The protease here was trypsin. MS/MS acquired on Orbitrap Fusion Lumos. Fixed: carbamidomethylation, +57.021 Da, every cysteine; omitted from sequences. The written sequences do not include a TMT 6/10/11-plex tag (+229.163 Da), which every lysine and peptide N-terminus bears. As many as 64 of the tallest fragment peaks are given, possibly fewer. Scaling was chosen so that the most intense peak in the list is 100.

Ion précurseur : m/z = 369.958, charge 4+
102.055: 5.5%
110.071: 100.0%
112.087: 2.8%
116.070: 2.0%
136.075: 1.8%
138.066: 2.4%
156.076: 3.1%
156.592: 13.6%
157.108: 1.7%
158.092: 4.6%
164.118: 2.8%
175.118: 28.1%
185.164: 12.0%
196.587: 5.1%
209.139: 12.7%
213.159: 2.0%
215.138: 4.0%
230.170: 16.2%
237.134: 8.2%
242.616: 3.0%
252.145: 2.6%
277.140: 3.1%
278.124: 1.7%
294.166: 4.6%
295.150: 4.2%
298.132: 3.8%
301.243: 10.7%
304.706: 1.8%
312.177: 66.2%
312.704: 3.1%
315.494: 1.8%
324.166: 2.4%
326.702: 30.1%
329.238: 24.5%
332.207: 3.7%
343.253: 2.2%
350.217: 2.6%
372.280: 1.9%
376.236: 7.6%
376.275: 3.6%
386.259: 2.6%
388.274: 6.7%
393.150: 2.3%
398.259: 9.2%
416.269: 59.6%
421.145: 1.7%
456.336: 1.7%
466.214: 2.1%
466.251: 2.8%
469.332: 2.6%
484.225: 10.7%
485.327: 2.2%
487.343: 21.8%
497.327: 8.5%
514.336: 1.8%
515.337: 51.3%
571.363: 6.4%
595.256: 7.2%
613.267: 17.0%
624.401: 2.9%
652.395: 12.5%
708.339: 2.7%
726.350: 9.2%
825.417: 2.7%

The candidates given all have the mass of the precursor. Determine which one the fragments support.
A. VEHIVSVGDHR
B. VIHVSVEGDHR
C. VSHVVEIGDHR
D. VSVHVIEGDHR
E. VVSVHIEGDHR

D: VSVHVIEGDHR. Matched ions (b and y): 6 for A, 7 for B, 12 for C, 14 for D and 10 for E.

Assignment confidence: 99%
Peak annotations: 102.055 -> immonium E, 110.071 -> immonium H, 112.087 -> immonium R-NH3, 156.592 -> y2²⁺, 157.108 -> y1-H2O, 158.092 -> y1-NH3, 175.118 -> y1, 185.164 -> internal-VI-CO, 209.139 -> internal-VH-CO, 213.159 -> internal-VI, 230.170 -> intact tag, 237.134 -> internal-VH, 242.616 -> y4²⁺, 294.166 -> y2-H2O, 295.150 -> y2-NH3, 298.132 -> y5-H2O²⁺, 301.243 -> a1, 312.177 -> y2, 324.166 -> internal-SVH, 326.702 -> b4²⁺, 329.238 -> b1, 350.217 -> internal-HVI, 376.236 -> b5²⁺, 388.274 -> a2, 398.259 -> b2-H2O, 416.269 -> b2, 466.214 -> y4-H2O, 484.225 -> y4, 487.343 -> a3, 497.327 -> b3-H2O, 515.337 -> b3, 595.256 -> y5-H2O, 613.267 -> y5, 624.401 -> a4, 652.395 -> b4, 708.339 -> y6-H2O, 726.350 -> y6, 825.417 -> y7